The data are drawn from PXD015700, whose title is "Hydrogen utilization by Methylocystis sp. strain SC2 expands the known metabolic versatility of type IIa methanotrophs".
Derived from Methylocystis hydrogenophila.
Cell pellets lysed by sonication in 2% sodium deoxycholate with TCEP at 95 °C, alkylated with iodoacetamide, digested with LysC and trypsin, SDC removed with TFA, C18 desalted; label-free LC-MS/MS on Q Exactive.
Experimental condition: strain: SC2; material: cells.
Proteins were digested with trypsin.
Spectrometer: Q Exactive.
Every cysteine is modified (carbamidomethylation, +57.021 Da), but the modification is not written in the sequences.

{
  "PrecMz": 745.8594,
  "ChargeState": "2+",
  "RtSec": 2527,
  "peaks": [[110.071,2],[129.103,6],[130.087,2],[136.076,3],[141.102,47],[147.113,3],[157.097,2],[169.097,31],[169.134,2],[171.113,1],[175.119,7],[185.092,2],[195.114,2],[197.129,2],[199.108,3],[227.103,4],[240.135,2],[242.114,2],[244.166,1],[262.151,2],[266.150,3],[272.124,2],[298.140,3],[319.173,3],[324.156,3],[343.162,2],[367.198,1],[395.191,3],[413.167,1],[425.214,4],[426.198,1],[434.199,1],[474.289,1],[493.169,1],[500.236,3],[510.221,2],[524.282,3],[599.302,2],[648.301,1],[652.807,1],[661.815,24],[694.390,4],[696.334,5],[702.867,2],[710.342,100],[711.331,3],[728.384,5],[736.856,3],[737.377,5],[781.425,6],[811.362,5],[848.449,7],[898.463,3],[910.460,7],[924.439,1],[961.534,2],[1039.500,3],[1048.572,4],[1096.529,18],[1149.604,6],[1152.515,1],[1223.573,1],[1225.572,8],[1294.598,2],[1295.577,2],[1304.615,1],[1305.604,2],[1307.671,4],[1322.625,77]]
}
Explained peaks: y1 +R = 175.119, y2 +S = 262.151, y3 +Y = 425.214, y4 +V = 524.282, y6 +GL = 694.390, y7 +S = 781.425, y8 +E = 910.460, y9 +E = 1039.500, y10 +G = 1096.529, y11 +E = 1225.572, y12 +P = 1322.625, y12^2+ = 661.815, y13^2+ +P = 710.342, b2 +AP = 169.097, b3 +P = 266.150, b4 +E = 395.191, y12-18 = 1304.615, y12-17 = 1305.604, y12-18^2+ = 652.807, b5-18 = 434.199, a2 = 141.102, a4 = 367.198, p-18^2+ = 736.856, internal GL = 171.113, internal PP = 195.114, internal PE-28 = 199.108, internal PE = 227.103, internal PPE = 324.156, internal PEGE = 413.167, internal PPEGE = 510.221, immonium Y = 136.076
Peptide candidates:
1) APPEGEESGLVYSR, almost certain
Molecular formula: C64H99N17O24 | Monoisotopic mass: 1489.7049 Da | Precursor error: -0.4 ppm | Explained intensity: 78% | Backbone bonds with an ion: 12 of 13 | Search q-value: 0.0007 | Order not shown by the fragments: G9-L10
Probable second peptide in the scan: VPAANNIYVDDSGR, 2+, precursor 745.86. Ions: b2 = 197.129, y3 = 319.173, y7 = 811.362, y8 = 924.439, y11 = 1223.573, y12 = 1294.598